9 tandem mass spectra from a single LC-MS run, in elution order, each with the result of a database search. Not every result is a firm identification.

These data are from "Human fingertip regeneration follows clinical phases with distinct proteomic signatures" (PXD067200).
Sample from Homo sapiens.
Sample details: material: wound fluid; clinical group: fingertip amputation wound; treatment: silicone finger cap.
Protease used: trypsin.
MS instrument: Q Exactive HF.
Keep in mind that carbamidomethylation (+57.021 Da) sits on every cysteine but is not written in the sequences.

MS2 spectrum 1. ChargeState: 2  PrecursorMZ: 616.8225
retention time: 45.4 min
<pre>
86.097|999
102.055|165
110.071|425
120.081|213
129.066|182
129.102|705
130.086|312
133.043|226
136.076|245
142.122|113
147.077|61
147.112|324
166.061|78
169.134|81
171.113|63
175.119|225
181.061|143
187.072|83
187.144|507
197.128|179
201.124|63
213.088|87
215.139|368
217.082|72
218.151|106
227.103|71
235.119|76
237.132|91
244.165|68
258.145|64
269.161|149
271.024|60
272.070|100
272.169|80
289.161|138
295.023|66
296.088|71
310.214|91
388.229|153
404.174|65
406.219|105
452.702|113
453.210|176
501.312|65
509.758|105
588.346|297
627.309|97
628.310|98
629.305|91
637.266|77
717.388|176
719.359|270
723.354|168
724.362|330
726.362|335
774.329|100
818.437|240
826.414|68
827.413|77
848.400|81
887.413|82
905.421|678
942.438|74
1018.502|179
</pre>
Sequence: LTIGEGQQHHL [99%]
Intensity explained: 40%
Protein match: Fibrinogen gamma chain (FGG, P02679)
Peptide ends: one end was not made by the enzyme
Stretches of unproven order: L1-T2, G6-Q8, H10-L11
Labelled peaks: y2 = 269.161 | y3 = 406.219 | y6 = 719.359 | y7 = 848.400 | y8 = 905.421 | y8^2 = 453.210 | y9 = 1018.502 | y9^2 = 509.758 | b2 = 215.139 | b8 = 827.413 | y8-H2O = 887.413 | b2-H2O = 197.128 | b3-H2O = 310.214 | a2 = 187.144 | immonium L/I = 86.097 | immonium E = 102.055 | immonium H = 110.071

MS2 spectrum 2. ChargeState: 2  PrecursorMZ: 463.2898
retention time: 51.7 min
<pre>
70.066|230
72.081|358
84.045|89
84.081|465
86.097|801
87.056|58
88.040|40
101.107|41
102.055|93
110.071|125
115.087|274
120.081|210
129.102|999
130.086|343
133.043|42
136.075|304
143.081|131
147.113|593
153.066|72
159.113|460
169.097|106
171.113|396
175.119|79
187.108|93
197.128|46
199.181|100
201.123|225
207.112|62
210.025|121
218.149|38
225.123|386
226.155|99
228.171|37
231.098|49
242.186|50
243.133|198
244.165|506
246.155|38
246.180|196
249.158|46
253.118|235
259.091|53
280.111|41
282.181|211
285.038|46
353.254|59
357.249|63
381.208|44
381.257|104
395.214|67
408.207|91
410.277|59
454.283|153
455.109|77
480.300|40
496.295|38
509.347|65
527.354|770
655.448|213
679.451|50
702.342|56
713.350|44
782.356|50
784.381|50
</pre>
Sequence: (+42.01)-DLKPAIVK [45%]; DLK(+42.01)PAIVK [30%]
Too few site-determining ions to place the modification firmly.
Labelled peaks, taking the likeliest candidate: y1 = 147.113 | y2 = 246.180 | y5 = 527.354 | y6 = 655.448 | y1-H2O = 129.102 | y1-NH3 = 130.086 | y2-H2O = 228.171 | b2-H2O = 253.118 | b3-H2O = 381.208 | a2 = 243.133 | precursor-H2O^2 = 454.283 | int. PAI = 282.181 | int. LKPA = 410.277 | immonium P = 70.066 | immonium V = 72.081 | immonium K-NH3 = 84.081 | immonium L/I = 86.097 | immonium D = 88.040 | immonium K = 101.107

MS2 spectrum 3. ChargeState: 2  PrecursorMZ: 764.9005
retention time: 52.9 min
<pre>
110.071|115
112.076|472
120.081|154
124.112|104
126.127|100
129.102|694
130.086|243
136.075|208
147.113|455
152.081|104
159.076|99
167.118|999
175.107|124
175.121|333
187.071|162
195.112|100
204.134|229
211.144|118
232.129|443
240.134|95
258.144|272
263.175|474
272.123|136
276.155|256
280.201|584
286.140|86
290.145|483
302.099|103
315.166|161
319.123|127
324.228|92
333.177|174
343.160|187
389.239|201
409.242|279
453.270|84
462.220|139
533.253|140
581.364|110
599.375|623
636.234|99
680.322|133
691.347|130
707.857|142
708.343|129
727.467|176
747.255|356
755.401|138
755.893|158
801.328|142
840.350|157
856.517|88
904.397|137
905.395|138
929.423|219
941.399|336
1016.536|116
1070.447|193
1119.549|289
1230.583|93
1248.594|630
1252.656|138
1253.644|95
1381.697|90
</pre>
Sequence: LKE(-18.01)CCEKPLLEK [80%]
Labelled peaks: y1 = 147.113 | y2 = 276.155 | y3 = 389.239 | y5 = 599.375 | y6 = 727.467 | y7 = 856.517 | y8 = 1016.536 | y11^2 = 708.343 | b10 = 1253.644 | y1-H2O = 129.102 | y1-NH3 = 130.086 | y2-H2O = 258.144 | y5-H2O = 581.364 | precursor-H2O^2 = 755.893 | int. PLL = 324.228 | int. PLLE = 453.270

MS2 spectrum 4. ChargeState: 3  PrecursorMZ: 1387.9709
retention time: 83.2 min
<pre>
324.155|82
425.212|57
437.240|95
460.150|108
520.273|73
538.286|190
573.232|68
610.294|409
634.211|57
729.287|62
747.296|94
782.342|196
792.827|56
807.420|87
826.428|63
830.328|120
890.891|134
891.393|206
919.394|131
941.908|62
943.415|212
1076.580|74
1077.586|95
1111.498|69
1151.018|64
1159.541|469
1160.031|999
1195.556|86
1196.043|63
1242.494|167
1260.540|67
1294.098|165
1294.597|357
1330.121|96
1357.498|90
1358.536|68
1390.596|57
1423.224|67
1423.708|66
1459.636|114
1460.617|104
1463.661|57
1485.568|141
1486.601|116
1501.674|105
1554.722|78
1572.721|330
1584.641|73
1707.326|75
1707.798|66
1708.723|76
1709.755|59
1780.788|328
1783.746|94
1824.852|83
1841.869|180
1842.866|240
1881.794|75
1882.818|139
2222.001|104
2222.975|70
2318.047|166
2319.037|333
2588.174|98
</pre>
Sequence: IPSCDSSPVSTEQLAPTAPPELTPVVQDCYHGDGQSYR with an M+3 precursor [75%]; IPSCDSSPVSTEQLAPTAPPELTPVVQ(+0.98)DCYHGDGQSYR with an M+2 precursor [10%]
A deamidated peptide is hard to tell from a heavier isotope of the unmodified one.
Protein match: Plasminogen (PLG, P00747)
Labelled peaks, taking the likeliest candidate: y3 = 425.212 | y5 = 610.294 | y7 = 782.342 | y8 = 919.394 | y10 = 1242.494 | y11 = 1357.498 | y12 = 1485.568 | y13 = 1584.641 | y13^2 = 792.827 | y15 = 1780.788 | y15^2 = 890.891 | y16 = 1881.794 | y20 = 2318.047 | y20^2 = 1159.541 | y23^2 = 1294.098 | b5 = 573.232 | b7 = 747.296 | b9 = 943.415 | b12 = 1260.540 | b14 = 1501.674 | b15 = 1572.721 | b18 = 1841.869 | y20-NH3^2 = 1151.018 | y34-NH3^2 = 1842.866 | b7-H2O = 729.287 | b15-H2O = 1554.722 | b18-NH3 = 1824.852 | int. PPE = 324.155 | int. PPEL = 437.240 | int. PSCD = 460.150 | int. PPELT = 538.286 | int. PSCDSS = 634.211 | y15^2 M+1 = 891.393 | y23^2 M+1 = 1294.597 | y20 M+1 = 2319.037

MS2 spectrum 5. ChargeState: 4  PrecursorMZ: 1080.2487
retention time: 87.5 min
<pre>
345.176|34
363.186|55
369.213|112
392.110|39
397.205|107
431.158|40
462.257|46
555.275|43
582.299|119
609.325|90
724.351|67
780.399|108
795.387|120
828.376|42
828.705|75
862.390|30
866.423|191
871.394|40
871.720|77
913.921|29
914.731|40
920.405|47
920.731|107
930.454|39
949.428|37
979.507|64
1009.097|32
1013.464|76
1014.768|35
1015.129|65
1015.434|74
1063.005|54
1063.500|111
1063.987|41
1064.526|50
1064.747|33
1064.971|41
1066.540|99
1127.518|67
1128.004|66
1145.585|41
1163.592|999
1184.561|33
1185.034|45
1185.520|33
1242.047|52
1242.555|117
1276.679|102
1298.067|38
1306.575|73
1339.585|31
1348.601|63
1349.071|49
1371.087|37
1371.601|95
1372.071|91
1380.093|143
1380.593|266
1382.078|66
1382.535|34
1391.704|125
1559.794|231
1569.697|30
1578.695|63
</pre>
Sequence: no reliable match

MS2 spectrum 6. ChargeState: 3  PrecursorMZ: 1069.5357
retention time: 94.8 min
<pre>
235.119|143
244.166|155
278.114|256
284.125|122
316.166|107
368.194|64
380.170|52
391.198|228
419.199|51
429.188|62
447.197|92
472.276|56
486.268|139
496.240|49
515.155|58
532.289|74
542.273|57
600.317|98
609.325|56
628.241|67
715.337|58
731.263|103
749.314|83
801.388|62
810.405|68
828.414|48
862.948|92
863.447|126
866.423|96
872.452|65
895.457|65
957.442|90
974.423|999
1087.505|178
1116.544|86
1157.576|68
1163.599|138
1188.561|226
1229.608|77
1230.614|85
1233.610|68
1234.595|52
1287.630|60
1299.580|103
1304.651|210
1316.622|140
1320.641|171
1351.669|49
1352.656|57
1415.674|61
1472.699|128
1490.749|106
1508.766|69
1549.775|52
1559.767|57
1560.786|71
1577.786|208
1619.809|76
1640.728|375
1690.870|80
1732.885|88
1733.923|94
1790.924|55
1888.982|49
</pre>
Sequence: none found

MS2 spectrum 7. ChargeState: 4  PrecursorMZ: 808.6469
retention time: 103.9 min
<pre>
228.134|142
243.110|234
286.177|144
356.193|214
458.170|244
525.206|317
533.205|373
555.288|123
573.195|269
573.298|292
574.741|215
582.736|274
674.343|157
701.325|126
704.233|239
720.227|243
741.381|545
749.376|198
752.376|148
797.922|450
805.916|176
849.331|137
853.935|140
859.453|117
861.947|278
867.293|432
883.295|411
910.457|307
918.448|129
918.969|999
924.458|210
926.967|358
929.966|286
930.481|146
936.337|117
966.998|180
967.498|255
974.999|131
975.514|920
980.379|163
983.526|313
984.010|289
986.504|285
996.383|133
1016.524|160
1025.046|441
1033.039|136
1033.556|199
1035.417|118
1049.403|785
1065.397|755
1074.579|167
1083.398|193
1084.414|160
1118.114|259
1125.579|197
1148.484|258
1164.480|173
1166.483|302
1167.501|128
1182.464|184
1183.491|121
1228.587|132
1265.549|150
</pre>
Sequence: MPCAEDYLSVVLNQLCVLH(+15.99)EK(+42.01)TPVSDR [35%]
Labelled peaks: y5 = 573.298 | y6 = 674.343 | y16^2 = 984.010 | b6 = 704.233 | b7 = 867.293 | b8 = 980.379 | b10 = 1166.483 | b11 = 1265.549 | y5-H2O = 555.288 | y15-H2O^2 = 918.448 | y16-H2O^2 = 974.999 | b9-H2O = 1049.403 | b10-H2O = 1148.484 | int. SVV = 286.177 | int. LNQ = 356.193 | int. PCAE = 458.170 | int. PCAED = 573.195

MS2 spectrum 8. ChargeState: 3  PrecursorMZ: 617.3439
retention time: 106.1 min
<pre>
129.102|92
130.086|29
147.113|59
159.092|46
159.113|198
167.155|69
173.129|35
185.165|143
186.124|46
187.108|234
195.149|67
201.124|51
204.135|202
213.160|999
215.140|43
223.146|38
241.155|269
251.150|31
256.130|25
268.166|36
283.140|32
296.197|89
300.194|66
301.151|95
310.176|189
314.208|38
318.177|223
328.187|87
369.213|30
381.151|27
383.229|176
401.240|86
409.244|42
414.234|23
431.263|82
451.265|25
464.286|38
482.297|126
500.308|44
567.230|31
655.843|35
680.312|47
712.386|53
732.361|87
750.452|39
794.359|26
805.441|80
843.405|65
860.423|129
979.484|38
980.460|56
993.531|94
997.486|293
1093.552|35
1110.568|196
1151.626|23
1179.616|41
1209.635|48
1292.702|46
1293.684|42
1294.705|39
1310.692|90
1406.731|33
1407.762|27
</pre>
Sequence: (+42.01)-VVSVLTVLHQDWLNGK [80%]
Labelled peaks: y1 = 147.113 | y2 = 204.135 | y3 = 318.177 | y4 = 431.263 | y6 = 732.361 | y7 = 860.423 | y8 = 997.486 | y9 = 1110.568 | y10 = 1209.635 | y11 = 1310.692 | y11^2 = 655.843 | y12^2 = 712.386 | y14^2 = 805.441 | b2 = 241.155 | b3 = 328.187 | y1-H2O = 129.102 | y1-NH3 = 130.086 | y2-H2O = 186.124 | y2-NH3 = 187.108 | y3-NH3 = 301.151 | y4-NH3 = 414.234 | y7-NH3 = 843.405 | y8-H2O = 979.484 | y8-NH3 = 980.460 | y9-NH3 = 1093.552 | y12-NH3 = 1406.731 | b2-H2O = 223.146 | b3-H2O = 310.176 | b4-H2O = 409.244 | a2 = 213.160 | a3 = 300.194 | int. TV-CO = 173.129 | int. TV = 201.124 | int. LT = 215.140 | int. LH = 251.150 | int. VLT-H2O = 296.197 | int. VLT = 314.208 | int. HQD = 381.151 | int. SVLT = 401.240 | int. TVLH = 451.265 | int. HQDW = 567.230 | immonium W = 159.092

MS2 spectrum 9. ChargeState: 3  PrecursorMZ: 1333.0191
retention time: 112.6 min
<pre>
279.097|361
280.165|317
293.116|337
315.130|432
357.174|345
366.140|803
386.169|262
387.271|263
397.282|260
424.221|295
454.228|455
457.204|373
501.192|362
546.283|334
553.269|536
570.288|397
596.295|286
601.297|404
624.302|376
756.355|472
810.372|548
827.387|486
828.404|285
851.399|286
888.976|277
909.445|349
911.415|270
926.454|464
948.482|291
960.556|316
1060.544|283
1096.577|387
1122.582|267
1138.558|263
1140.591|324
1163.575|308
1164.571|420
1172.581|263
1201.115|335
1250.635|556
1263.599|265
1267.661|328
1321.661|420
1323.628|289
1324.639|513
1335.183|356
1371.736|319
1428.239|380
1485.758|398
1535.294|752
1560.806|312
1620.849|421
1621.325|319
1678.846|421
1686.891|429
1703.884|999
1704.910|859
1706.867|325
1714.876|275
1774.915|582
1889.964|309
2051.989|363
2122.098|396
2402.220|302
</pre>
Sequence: no confident match